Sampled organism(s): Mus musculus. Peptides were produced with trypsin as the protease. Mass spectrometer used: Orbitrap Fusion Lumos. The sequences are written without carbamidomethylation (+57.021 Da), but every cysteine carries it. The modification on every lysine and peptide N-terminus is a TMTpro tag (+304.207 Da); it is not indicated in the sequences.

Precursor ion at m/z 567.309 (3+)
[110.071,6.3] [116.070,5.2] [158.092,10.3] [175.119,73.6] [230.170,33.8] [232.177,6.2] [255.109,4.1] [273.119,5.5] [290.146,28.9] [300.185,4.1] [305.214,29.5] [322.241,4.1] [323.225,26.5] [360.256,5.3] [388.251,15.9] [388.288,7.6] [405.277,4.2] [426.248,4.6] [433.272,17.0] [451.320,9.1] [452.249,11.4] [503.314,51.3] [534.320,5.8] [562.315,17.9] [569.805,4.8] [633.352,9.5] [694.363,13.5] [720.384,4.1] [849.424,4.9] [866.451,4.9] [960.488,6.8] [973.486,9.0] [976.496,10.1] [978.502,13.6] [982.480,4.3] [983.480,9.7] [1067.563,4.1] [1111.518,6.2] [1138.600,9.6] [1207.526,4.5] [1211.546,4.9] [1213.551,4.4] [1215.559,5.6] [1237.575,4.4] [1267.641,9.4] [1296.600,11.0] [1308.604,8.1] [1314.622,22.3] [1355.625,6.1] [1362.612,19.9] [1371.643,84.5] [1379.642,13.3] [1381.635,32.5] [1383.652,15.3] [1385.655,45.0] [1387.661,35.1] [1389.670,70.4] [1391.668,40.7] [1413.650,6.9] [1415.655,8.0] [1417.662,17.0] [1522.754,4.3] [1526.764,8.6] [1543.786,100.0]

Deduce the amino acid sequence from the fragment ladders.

At charge 3+, a precursor m/z of 567.309 gives a neutral mass of 1698.905 Da.

y ions, from the C-terminus, starting at water plus a proton (19.018):
y1 175.119: +156.101 = R
y2 290.146: +115.027 = D
y? 1067.563: +777.417 = residues not identified by this step
y? 1138.600: +71.037 = A
y? 1267.641: +129.041 = E
Gap between the last y ion and the whole peptide (MH+): 432.27 = Q with the terminal +304.21

b series, read from the N-terminus, beginning at a proton (1.007):
b1 433.272: +432.265 = Q with the terminal +304.21
b2 562.315: +129.043 = E
b3 633.352: +71.037 = A
b4 720.384: +87.032 = S
b5 849.424: +129.040 = E

b 849.424 plus y 290.146 differs from the neutral mass plus two protons by 561.35 = tentatively E + K(+304.21), order unknown

From these steps alone: QEASE[gap 561.35]DR.

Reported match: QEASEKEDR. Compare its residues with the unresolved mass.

K(+304.21)E accounts for the 561.35 gap (calc. 561.345).
The peptide's calculated mass is 1698.903 Da.

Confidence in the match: firm
Labelled peaks: 158.09 is y1-NH3; 175.12 is y1; 273.12 is y2-NH3; 290.15 is y2; 305.21 is whole tag; 405.28 is a1; 426.25 is y4++; 433.27 is b1; 534.32 is a2; 562.32 is b2; 569.81 is y7++; 633.35 is b3; 720.38 is b4; 849.42 is b5; 1067.56 is y6; 1138.60 is y7; 1267.64 is y8